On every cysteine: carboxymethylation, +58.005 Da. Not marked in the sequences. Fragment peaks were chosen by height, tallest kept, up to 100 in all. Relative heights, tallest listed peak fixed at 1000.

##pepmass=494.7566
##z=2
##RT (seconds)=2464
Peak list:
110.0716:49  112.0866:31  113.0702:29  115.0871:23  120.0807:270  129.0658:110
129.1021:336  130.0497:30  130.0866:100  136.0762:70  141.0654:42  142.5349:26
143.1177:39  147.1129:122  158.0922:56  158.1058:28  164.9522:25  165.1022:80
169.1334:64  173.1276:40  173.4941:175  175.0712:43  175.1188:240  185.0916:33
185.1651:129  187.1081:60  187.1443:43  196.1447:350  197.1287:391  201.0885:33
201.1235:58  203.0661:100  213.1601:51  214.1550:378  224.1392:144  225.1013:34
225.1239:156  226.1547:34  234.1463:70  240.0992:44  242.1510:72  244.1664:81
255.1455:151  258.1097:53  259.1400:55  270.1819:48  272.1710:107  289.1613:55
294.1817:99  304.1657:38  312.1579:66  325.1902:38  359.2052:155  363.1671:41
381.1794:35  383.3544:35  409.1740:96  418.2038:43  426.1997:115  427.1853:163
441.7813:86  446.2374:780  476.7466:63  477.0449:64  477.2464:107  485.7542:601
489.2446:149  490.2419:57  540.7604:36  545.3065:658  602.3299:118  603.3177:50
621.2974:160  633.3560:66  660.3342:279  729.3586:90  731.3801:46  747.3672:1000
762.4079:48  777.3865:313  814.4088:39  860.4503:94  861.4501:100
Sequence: QLSDVSSPR
P(correct): 99%
Modifications: none; Calculated mass: 987.4985 Da; Precursor error: +0.1 ppm; Matched intensity: 54%; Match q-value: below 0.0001; Protein: Ankycorbin (RAI14, Q9P0K7); Observed mass: 987.499 Da
Fragment ions:
112.0866 → imm R-NH3
158.0922 → y(1)-NH3
173.1276 → int. LS-CO
175.0712 → int. SS
175.1188 → y(1)
185.0916 → int. SP
187.1081 → int. VS
201.1235 → int. LS
203.0661 → int. SD
214.1550 → a(2)
224.1392 → b(2)-H2O
225.1239 → b(2)-NH3
242.1510 → b(2)
255.1455 → y(2)-NH3
272.1710 → y(2)
312.1579 → b(3)-NH3
359.2052 → y(3)
426.1997 → b(4)-H2O
427.1853 → b(4)-NH3
446.2374 → y(4)
485.7542 → p-H2O++
545.3065 → y(5)
660.3342 → y(6)
729.3586 → y(7)-H2O
747.3672 → y(7)
860.4503 → y(8)
861.4501 → y(8) isotope
Probable second peptide in the scan: GAEQLAEGGR, charge 2, m/z 494.25; its peaks: b(2) 129.0658, b(3) 258.1097, y(3) 289.1613, y(4) 418.2038, y(5) 489.2446, y(6) 602.3299

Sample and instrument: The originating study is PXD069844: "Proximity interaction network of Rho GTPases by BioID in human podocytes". Sampled organism(s): Homo sapiens. Sample details: material: immortalized podocytes, streptavidin pulldown; treatment: BioID bait Cdc42; genotype: wild type. Digestion was done with trypsin. Note that the instrument was Orbitrap Fusion.